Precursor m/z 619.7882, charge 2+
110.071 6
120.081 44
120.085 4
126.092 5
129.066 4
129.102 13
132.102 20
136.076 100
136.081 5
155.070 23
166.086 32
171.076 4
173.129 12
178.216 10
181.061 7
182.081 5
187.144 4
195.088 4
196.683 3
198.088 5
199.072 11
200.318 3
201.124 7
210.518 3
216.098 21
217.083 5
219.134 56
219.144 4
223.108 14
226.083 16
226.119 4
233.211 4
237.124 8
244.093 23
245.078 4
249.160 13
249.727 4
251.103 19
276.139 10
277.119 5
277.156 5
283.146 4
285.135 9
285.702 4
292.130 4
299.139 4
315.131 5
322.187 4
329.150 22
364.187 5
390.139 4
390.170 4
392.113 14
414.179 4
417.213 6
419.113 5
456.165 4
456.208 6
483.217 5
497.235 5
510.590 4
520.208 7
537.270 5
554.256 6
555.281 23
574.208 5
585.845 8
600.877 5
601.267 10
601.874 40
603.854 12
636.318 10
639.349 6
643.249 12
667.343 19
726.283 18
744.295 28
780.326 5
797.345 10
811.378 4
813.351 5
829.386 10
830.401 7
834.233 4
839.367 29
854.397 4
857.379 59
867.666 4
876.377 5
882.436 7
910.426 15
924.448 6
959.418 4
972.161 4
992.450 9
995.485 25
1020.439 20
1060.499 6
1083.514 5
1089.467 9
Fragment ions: 136.076 -> imm(Y) | 857.379 -> b7 | 219.134 -> y2 | 120.081 -> imm(F) | 839.367 -> b7-H2O | 744.295 -> b6 | 132.102 -> y1 | 1020.439 -> b8 | 726.283 -> b6-H2O | 643.249 -> b5 | 829.386 -> a7 | 1089.467 -> b9-H2O | 285.135 -> b2 | 992.450 -> a8 | 201.124 -> y2-H2O | 110.071 -> imm(H) | 364.187 -> y3-H2O | 414.179 -> b3
Assignment: FHENDTIYSL - 0.99
Mods: none
Formula: C56H79N13O19
Monoisotopic mass: 1237.5615 Da
Precursor mass error: +0.3 ppm
Explained intensity: 39%
From protein: Cytochrome P450 4A22 (CYP4A22, Q5TCH4)
Position in protein: 236-245
Observed mass: 1237.562 Da

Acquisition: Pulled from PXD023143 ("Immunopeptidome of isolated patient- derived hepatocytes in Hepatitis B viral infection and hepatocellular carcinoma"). The sample under study is from Homo sapiens. Sample details: extract: HLA-I bound peptides (immunoprecipitation). Note that the peptides were measured with no protease digestion. Instrument: Orbitrap Fusion Lumos; fragmentation: HCD.